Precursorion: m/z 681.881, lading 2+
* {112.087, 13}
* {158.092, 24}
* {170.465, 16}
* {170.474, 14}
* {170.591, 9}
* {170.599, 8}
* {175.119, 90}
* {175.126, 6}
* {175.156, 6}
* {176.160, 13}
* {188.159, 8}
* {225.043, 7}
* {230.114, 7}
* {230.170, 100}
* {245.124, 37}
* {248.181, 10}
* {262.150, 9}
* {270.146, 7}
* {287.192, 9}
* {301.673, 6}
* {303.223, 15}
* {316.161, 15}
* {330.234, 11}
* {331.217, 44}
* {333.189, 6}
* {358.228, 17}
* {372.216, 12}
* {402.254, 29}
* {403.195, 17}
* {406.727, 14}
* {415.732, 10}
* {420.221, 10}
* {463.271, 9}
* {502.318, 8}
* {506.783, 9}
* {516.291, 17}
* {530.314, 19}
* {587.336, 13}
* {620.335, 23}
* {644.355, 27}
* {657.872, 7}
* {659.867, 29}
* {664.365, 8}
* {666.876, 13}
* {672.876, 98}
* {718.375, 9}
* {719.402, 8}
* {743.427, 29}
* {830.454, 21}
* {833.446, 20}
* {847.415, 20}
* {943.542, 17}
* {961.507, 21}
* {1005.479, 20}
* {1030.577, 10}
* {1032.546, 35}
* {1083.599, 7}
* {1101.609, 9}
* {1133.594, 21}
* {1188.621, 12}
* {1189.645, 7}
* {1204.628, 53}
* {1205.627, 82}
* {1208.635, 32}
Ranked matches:
* [TMT6plex]-TAQNVSLSASR [0.99]
Modified residues: a TMT 6/10/11-plex tag on the N-terminus
Theoretical neutral mass: 1361.7466 Da
Explained intensity: 58%
Cleavages seen: 10 of 10
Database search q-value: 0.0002
Precursor neutral mass: 1361.747 Da
Order taken from the database: none
Peak identities:
  112.087 immonium R-NH3
  158.092 y1-NH3+
  175.119 y1+
  230.170 whole tag
  245.124 y2-NH3+
  262.150 y2+
  303.223 a1+
  316.161 y3-NH3+
  331.217 b1+
  333.189 y3+
  402.254 b2+
  403.195 y4-NH3+
  420.221 y4+
  502.318 a3+
  530.314 b3+
  620.335 y6+
  644.355 b4+
  672.876 prec-H2O++
  719.402 y7+
  743.427 b5+
  830.454 b6+
  833.446 y8+
  943.542 b7+
  961.507 y9+
  1030.577 b8+
  1032.546 y10+
  1083.599 b9-H2O+
  1101.609 b9+

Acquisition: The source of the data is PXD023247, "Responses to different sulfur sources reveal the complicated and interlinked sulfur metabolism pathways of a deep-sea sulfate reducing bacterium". organism=Oceanidesulfovibrio marinus. A sulfate-reducing bacterium isolated from deep-sea cold seep sediment was grown in sulfate-reducing medium with different added sulfur sources (sulfate, thiosulfate, sulfite, sulfide) or incubated in situ at a cold seep versus the laboratory, and its proteome was compared by TMT-labelled quantitative proteomics. The runs are high-pH reverse-phase fractions of a pooled TMT-labelled peptide mixture. Recorded for this sample: run type: fraction series; strain: CS1; material: cells. For digestion, trypsin was used. Measured on Q Exactive Plus (HCD).